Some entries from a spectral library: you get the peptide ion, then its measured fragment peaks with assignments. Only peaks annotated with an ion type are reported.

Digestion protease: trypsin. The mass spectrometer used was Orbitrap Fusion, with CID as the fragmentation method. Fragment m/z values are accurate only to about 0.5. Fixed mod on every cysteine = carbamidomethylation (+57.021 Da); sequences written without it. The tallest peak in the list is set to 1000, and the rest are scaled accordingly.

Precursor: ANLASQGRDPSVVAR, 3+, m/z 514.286
-----
186.07 : 233 <b2>
299.15 : 310 <b3>
353.13 : 125 <b4-NH3>
370.30 : 151 <b4>
452.85 : 151 <y13 3+>
457.51 : 134 <b9 2+>
478.91 : 465 <y9 2+>
505.83 : 526 <b10 2+>
542.79 : 221 <y10 2+>
585.34 : 96 <b6>
586.40 : 1000 <y11 2+>
621.73 : 698 <y12 2+>
628.34 : 100 <y6>
678.53 : 787 <y13 2+>
735.74 : 87 <y14 2+>
743.48 : 59 <y7>
913.39 : 63 <b9>
-----
P(correct): 99%

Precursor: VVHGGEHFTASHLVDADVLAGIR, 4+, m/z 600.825
-----
199.16 : 93 <b2>
336.27 : 72 <b3>
345.31 : 383 <y3>
375.20 : 102 <b4-H2O or b11 3+>
416.32 : 710 <y4>
417.32 : 140 <y4 13C>
491.56 : 389 <b14 3+>
529.53 : 1000 <y5>
530.44 : 256 <y5 13C>
561.77 : 82 <b11 2+>
579.37 : 91 <b6>
591.70 : 994 <b17 3+>
628.45 : 326 <y6>
630.57 : 230 <b12 2+>
687.02 : 118 <b13 2+>
689.33 : 381 <y20 3+>
735.01 : 589 <y21 3+>
743.52 : 152 <y7>
744.49 : 83 <y7 13C>
769.59 : 128 <y15 2+>
814.60 : 121 <y8>
842.92 : 78 <y16 2+>
886.88 : 555 <b17 2+>
929.54 : 226 <y9>
930.50 : 112 <y9 13C>
936.77 : 831 <b18 2+>
-----
P(correct): 99%

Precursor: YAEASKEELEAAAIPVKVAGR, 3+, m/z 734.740
-----
235.08 : 33 <b2>
363.98 : 179 <b3 or y7 2+>
402.24 : 44 <y4>
435.14 : 36 <b4>
526.83 : 51 <y11 2+>
530.29 : 104 <y5>
531.33 : 29 <y5 13C>
611.53 : 153 <b11 2+>
629.35 : 43 <y6>
647.14 : 245 <b12 2+>
647.86 : 31 <y13 2+>
682.16 : 103 <b13 2+>
708.53 : 275 <y7-H2O>
726.49 : 1000 <y7>
727.45 : 447 <y7 13C>
839.52 : 91 <y8>
908.32 : 24 <b8>
910.56 : 73 <y9>
920.50 : 94 <y18 2+>
981.61 : 43 <y10>
982.69 : 29 <y10 13C>
1150.56 : 26 <b10>
1363.65 : 80 <b13>
1364.68 : 45 <b13 13C>
1476.78 : 29 <b14>
-----
P(correct): 99%

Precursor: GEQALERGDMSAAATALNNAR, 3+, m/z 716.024
-----
474.23 : 559 <y4>
475.17 : 142 <y4 13C>
530.56 : 110 <y11 2+>
587.31 : 911 <y5>
588.17 : 473 <y5 13C>
623.51 : 469 <b12 2+>
659.08 : 1000 <b13 2+>
694.41 : 760 <b14 2+>
741.48 : 121 <y7-H2O>
745.02 : 215 <b15 2+>
780.56 : 401 <b16 2+>
830.46 : 163 <y8>
837.06 : 299 <b17 2+>
901.49 : 161 <y9>
980.76 : 119 <y19 2+>
-----
P(correct): 99%

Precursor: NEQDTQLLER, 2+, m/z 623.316
-----
226.03 : 105 <b2-H2O>
244.06 : 117 <b2>
304.10 : 243 <y2>
372.16 : 231 <b3>
373.14 : 46 <b3 13C>
417.27 : 260 <y3>
469.16 : 44 <b4-H2O>
487.20 : 116 <b4>
501.90 : 189 <y8 2+>
530.27 : 449 <y4>
531.37 : 122 <y4 13C>
566.41 : 191 <y9 2+>
571.18 : 263 <b5-NH3>
588.33 : 186 <b5>
614.45 : 1000 <prec-H2O 2+>
658.44 : 211 <y5>
659.32 : 43 <y5 13C>
699.21 : 37 <b6-NH3>
716.38 : 131 <b6>
759.35 : 212 <y6>
760.48 : 75 <y6 13C>
812.28 : 82 <b7-NH3>
829.25 : 108 <b7>
856.40 : 77 <y7-H2O>
874.50 : 520 <y7>
875.48 : 133 <y7 13C>
925.48 : 95 <b8-NH3>
942.38 : 87 <b8>
943.39 : 41 <b8 13C>
984.51 : 50 <y8-H2O>
985.33 : 40 <y8-H2O 13C>
1002.55 : 573 <y8>
1003.58 : 236 <y8 13C>
1071.42 : 94 <b9>
-----
P(correct): 99%